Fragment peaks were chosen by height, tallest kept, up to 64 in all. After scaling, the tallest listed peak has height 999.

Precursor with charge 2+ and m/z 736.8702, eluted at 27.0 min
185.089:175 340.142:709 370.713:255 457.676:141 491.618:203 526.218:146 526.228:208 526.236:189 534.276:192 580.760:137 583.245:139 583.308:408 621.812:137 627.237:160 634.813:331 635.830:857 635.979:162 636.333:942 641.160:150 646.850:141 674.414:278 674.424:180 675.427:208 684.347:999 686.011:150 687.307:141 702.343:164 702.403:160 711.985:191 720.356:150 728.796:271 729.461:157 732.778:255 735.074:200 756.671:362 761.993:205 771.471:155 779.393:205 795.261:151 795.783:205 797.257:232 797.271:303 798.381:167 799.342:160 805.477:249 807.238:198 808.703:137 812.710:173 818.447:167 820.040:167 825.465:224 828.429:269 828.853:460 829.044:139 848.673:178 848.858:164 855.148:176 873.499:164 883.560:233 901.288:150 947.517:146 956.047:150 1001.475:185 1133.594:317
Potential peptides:
1) AMHWGTDSRLLVS, very high
Modified residues: none; Formula: C64H101N19O19S; Calculated mass: 1471.7242 Da; Precursor error: +1.1 ppm; Bonds covered: 7 of 12; Observed mass: 1471.726 Da
Fragment assignments:
185.089 175 none
340.142 709 b3
370.713 255 none
457.676 141 none
491.618 203 none
526.218 146 b4
526.228 208 none
526.236 189 none
534.276 192 none
580.760 137 none
583.245 139 b5
583.308 408 none
621.812 137 none
627.237 160 none
634.813 331 b11++
635.830 857 y11++
635.979 162 none
636.333 942 y11++ iso1
641.160 150 none
646.850 141 none
674.414 278 none
674.424 180 y6
675.427 208 none
684.347 999 b12++
686.011 150 none
687.307 141 none
702.343 164 none
702.403 160 none
711.985 191 none
720.356 150 none
728.796 271 none
729.461 157 none
732.778 255 none
735.074 200 none
756.671 362 none
761.993 205 none
771.471 155 none
779.393 205 none
795.261 151 none
795.783 205 none
797.257 232 none
797.271 303 none
798.381 167 none
799.342 160 none
805.477 249 none
807.238 198 none
808.703 137 none
812.710 173 none
818.447 167 none
820.040 167 none
825.465 224 none
828.429 269 none
828.853 460 none
829.044 139 none
848.673 178 none
848.858 164 none
855.148 176 none
873.499 164 none
883.560 233 none
901.288 150 none
947.517 146 y9
956.047 150 none
1001.475 185 none
1133.594 317 y10

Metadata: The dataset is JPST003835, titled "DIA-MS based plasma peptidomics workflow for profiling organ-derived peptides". Source organism: Mus musculus. Recorded for this sample: material: cerebellum; extract: endogenous peptide extract. Prep note: protease digestion skipped. The spectra were recorded on timsTOF HT.